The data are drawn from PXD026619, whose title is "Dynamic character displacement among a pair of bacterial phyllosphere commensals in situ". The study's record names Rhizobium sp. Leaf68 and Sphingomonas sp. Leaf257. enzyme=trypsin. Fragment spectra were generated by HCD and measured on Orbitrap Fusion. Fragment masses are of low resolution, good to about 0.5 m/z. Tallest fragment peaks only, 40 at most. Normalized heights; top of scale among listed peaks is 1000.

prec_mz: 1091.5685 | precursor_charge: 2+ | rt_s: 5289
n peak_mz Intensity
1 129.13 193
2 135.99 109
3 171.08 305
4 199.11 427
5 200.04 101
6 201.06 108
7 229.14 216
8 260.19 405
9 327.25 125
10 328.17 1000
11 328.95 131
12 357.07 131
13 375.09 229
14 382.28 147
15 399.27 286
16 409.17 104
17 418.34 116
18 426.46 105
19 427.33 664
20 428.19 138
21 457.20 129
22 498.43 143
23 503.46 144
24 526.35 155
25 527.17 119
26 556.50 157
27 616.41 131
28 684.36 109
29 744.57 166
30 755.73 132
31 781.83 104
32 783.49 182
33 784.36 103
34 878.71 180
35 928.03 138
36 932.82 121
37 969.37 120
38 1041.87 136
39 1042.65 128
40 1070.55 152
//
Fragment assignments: {"260.19": "y2", "375.09": "y3", "616.41": "y5", "744.57": "y6", "1070.55": "y8", "878.71": "y14^2", "928.03": "y15^2", "199.11": "b2", "328.17": "b3", "427.33": "b4", "526.35": "b5", "783.49": "b7", "129.13": "y1-H2O", "409.17": "b4-H2O", "171.08": "a2", "399.27": "a4", "498.43": "a5", "135.99": "imm(Y)", "428.19": "b4+i", "784.36": "b7+i"}
Peptide candidates:
1. VVEVVEQVDDYYKQIDLK (99%)
Modified residues: none
Theoretical neutral mass: 2181.1205 Da
Mass error: +0.9 ppm
Share of listed intensity explained: 67%
Bonds covered: 10 of 17
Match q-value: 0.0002
Protein: Transcription termination/antitermination protein NusA (nusA, A0A7Y7URZ5)